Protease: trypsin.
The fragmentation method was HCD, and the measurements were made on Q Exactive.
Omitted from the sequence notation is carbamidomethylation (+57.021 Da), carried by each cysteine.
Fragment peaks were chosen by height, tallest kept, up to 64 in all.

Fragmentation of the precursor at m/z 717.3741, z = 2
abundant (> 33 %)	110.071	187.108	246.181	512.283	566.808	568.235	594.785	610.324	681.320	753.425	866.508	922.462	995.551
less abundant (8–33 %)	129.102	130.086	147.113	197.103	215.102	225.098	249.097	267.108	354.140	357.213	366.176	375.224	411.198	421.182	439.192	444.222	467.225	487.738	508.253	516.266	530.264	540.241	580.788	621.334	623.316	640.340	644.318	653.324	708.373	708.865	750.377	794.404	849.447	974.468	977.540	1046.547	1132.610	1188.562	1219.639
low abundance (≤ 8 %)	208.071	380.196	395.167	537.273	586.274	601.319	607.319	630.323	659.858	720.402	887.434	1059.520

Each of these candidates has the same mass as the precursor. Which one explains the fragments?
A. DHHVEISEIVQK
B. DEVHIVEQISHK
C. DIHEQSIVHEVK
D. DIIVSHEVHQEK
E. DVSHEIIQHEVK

Answer: E (DVSHEIIQHEVK).

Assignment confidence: 99%
Peaks accounted for: 110.071 -> H immonium | 129.102 -> y1-H2O | 130.086 -> y1-NH3 | 147.113 -> y1 | 187.108 -> a2 | 197.103 -> int. SH-CO | 215.102 -> b2 | 225.098 -> int. SH | 246.181 -> y2 | 249.097 -> int. HE-H2O | 267.108 -> int. HE | 354.140 -> int. SHE | 357.213 -> y3-H2O | 366.176 -> int. HEV | 375.224 -> y3 | 380.196 -> int. HEI | 395.167 -> int. QHE | 411.198 -> a4 | 421.182 -> b4-H2O | 439.192 -> b4 | 467.225 -> int. SHEI | 508.253 -> int. IQHE | 512.283 -> y4 | 530.264 -> b9 2+ | 540.241 -> a5 | 566.808 -> y9 2+ | 568.235 -> b5 | 586.274 -> b10-NH3 2+ | 594.785 -> b10 2+ | 601.319 -> y10-H2O 2+ | 610.324 -> y10 2+ | 623.316 -> y5-NH3 | 640.340 -> y5 | 644.318 -> b11 2+ | 653.324 -> a6 | 659.858 -> y11 2+ | 681.320 -> b6 | 708.373 -> precursor-H2O 2+ | 708.865 -> precursor-NH3 2+ | 753.425 -> y6 | 794.404 -> b7 | 866.508 -> y7 | 922.462 -> b8 | 977.540 -> y8-H2O | 995.551 -> y8 | 1059.520 -> b9 | 1132.610 -> y9 | 1188.562 -> b10 | 1219.639 -> y10